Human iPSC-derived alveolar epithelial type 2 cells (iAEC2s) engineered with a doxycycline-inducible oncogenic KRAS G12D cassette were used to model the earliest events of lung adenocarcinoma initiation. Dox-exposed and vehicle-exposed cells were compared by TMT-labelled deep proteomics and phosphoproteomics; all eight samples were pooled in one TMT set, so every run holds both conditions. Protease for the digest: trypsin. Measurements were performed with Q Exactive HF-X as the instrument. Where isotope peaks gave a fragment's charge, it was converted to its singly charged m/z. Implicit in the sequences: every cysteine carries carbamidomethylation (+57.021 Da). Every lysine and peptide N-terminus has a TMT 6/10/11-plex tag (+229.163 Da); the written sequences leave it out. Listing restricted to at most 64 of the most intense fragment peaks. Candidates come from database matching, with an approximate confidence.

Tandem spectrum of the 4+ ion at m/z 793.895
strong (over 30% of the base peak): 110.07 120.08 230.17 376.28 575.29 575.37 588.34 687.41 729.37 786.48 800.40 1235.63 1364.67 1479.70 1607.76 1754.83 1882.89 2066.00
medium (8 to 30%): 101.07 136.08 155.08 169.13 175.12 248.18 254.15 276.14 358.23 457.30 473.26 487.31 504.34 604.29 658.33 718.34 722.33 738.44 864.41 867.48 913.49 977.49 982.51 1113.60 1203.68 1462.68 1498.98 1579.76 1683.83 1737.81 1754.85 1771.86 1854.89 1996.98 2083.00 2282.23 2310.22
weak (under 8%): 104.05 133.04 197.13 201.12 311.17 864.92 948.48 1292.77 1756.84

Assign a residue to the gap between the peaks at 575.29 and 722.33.
The gap amounts to 147.04; the matching residue is methionine (M) with oxidation at residue mass 147.04.

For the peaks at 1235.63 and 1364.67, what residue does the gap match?
Gap 129.04: glutamate (E), residue mass 129.04.

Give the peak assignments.
101.07	Imm-Q
104.05	Imm-M
120.08	Imm-F
133.04	Imm-C(cam)
175.12	y1
201.12	internal LS
230.17	cleaved tag
276.14	internal QF
473.26	b2
487.31	internal KE
575.29	y5
604.29	b3
658.33	y6-CH4SO
718.34	b4
722.33	y6
729.37	y7-CH4SO
800.40	y8-CH4SO
864.41	y8
913.49	y9-CH4SO
977.49	y9
1113.60	y11-CH4SO
1235.63	b6
1364.67	b7
1462.68	b8-NH3
1479.70	b8
1579.76	a9
1607.76	b9
1737.81	b10-NH3
1754.83	b10
1854.89	a11
1882.89	b11
2083.00	b13

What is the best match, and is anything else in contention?
NEMNCKEDQFQLSLLAAM(+15.99)GNTQR, near certain

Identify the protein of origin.
Coatomer subunit beta (COPB1, P53618), residues 680 to 702.

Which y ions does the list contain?
y1, y5, y6, y8 and y9.

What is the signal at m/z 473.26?
The m/z 473.26 peak is b2, meaning the first 2 residues (NE), charge 1+.